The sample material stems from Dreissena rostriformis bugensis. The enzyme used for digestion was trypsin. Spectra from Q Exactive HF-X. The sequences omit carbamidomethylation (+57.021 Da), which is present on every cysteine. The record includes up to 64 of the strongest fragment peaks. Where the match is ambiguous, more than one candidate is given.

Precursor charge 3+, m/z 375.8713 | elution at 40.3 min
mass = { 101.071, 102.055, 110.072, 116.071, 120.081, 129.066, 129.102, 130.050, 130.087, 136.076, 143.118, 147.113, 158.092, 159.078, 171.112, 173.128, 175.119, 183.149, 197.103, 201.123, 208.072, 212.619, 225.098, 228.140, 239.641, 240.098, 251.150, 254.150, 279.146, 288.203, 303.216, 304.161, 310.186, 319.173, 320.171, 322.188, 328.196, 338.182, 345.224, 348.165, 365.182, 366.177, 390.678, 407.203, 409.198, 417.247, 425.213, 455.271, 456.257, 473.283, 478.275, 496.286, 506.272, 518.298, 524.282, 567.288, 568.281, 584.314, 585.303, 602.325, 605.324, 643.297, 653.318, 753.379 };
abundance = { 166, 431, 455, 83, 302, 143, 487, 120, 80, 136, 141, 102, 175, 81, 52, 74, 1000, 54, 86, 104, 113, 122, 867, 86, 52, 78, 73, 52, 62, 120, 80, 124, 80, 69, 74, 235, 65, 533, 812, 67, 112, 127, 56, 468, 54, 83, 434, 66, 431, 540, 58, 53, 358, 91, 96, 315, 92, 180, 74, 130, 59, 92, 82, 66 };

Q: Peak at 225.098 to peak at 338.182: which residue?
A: Spacing 113.084 -> leucine or isoleucine (L/I), residue mass 113.084.

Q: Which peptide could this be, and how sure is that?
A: SHISVEQGIR
Confidence: near certain, 99%

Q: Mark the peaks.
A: y(1) at 175.12; b(2) at 225.10; y(3) at 345.22; y(4) at 473.28; b(3) at 338.18; b(4)-H2O at 407.20; Imm-H at 110.07; b(4) at 425.21; Imm-E at 102.06; y(4)-NH3 at 456.26; b(5)-H2O at 506.27; y(5)-H2O at 584.31; y(1)-NH3 at 158.09; Imm-Q at 101.07; internal-GI-CO at 143.12; y(5) at 602.33; y(2) at 288.20; internal-IS at 201.12; b(5) at 524.28; a(2) at 197.10; a(3) at 310.19; internal-IS-CO at 173.13; b(3)-H2O at 320.17; y(5)-NH3 at 585.30; internal-HI at 251.15; y(4)-H2O at 455.27; y(3)-NH3 at 328.20; a(5) at 496.29; internal-GI at 171.11

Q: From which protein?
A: Galectin (DPMN_126556, A0A9D4JVP8, Dreissena polymorpha), residues 128 to 137; it is shared, with other genes numbering 1.